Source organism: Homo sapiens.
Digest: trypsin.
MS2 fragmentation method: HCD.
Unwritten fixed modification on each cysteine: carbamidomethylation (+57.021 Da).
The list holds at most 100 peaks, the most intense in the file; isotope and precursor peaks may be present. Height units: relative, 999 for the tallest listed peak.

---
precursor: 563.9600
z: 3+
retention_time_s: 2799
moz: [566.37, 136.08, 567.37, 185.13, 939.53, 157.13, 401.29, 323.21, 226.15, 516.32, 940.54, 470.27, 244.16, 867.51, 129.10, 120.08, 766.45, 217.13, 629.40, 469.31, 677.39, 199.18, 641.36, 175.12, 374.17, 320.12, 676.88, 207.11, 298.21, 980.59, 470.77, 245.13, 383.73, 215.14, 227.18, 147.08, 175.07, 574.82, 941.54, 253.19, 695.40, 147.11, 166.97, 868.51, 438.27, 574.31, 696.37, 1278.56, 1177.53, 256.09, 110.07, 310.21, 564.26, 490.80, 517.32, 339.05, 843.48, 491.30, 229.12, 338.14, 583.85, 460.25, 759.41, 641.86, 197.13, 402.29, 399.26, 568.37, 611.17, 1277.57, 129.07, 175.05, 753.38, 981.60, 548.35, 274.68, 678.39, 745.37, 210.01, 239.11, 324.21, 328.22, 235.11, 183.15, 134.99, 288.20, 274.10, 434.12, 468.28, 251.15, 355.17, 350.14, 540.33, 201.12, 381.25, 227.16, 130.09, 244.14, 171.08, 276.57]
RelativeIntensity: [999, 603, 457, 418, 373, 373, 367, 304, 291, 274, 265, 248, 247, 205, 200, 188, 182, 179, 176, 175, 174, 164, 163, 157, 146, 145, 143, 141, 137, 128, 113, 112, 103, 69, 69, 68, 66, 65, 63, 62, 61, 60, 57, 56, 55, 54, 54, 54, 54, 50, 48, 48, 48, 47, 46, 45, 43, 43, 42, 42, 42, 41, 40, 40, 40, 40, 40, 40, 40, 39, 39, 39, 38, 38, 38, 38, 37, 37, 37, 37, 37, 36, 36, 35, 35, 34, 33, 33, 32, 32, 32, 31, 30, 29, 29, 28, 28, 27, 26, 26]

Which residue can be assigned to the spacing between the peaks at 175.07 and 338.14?
gap=163.07; residue=tyrosine (Y); residue mass=163.06

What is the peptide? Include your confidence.
SSYADSVLTHLN(deam)LLR 0.90

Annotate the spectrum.
175.12 (y1), 288.20 (y2), 401.29 (y3), 516.32 (y4), 629.40 (y5), 766.45 (y6), 383.73 (y6^2), 867.51 (y7), 980.59 (y8), 490.80 (y8^2), 540.33 (y9^2), 583.85 (y10^2), 641.36 (y11^2), 676.88 (y12^2), 175.07 (b2), 338.14 (b3), 320.12 (b3-H2O), 147.08 (a2), 256.09 (ADS-H2O internal), 274.10 (ADS internal), 350.14 (YAD internal), 110.07 (imm. H), 136.08 (imm. Y), 402.29 (y3 M+1), 491.30 (y8^2 M+1), 517.32 (y4 M+1), 641.86 (y11^2 M+1), 677.39 (y12^2 M+1), 868.51 (y7 M+1), 981.60 (y8 M+1)

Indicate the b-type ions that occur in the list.
b2 and b3.